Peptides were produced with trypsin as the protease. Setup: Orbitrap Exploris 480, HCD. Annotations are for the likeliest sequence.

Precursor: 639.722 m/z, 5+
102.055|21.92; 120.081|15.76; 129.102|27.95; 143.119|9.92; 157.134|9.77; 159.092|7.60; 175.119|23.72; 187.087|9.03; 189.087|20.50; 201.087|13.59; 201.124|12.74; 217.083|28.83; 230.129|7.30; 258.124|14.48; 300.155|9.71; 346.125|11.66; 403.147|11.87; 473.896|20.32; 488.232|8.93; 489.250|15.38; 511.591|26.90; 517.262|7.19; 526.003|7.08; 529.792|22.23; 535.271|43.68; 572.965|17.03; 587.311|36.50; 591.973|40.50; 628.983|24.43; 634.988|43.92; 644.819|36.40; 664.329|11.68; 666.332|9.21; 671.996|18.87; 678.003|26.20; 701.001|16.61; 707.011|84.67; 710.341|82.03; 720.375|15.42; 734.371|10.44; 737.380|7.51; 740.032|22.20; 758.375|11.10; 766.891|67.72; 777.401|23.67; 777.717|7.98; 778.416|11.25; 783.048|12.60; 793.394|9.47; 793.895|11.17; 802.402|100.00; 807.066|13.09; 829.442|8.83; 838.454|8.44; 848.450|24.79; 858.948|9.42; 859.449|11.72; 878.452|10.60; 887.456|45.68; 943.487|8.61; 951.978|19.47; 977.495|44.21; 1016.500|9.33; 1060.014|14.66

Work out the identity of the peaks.
y1 = 175.119; y9++ = 529.792; y10++ = 587.311; y11++ = 644.819; y12++ = 710.341; y12+++ = 473.896; y13++ = 766.891; y13+++ = 511.591; y14++ = 802.402; y14+++ = 535.271; y15++ = 858.948; y15+++ = 572.965; y16++ = 887.456; y16+++ = 591.973; y17++ = 951.978; y17+++ = 634.988; y18++ = 1016.500; y18+++ = 678.003; y19++ = 1060.014; y19+++ = 707.011; y20+++ = 740.032; y21+++ = 783.048; b2 = 258.124; b4 = 517.262; b5 = 664.329; b7 = 848.450; b8 = 977.495; b8++ = 489.250; y13-NH3++ = 758.375; y14-H2O++ = 793.394; y14-NH3++ = 793.895; y16-H2O++ = 878.452; a2 = 230.129; int(SE-CO) = 189.087; int(AE) = 201.087; int(SE) = 217.083; int(AEV) = 300.155; int(SEE) = 346.125; int(SEEG) = 403.147; E immonium = 102.055; F immonium = 120.081; W immonium = 159.092; y15++ 13C = 859.449

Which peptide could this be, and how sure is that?
- AWKMFLAEVSEEGLALMDDQTAREAARR | almost certain, 99%

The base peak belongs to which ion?
m/z 802.402 = y14++; the last 14 residues (ALMDDQTAREAARR), charge 2+.

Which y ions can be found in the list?
y1, y9, y10, y11, y12, y13, y14, y15, y16, y17, y18, y19, y20 and y21.

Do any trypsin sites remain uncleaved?
3 altogether: after K3, R23 and R27.

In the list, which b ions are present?
b2, b4, b5, b7 and b8.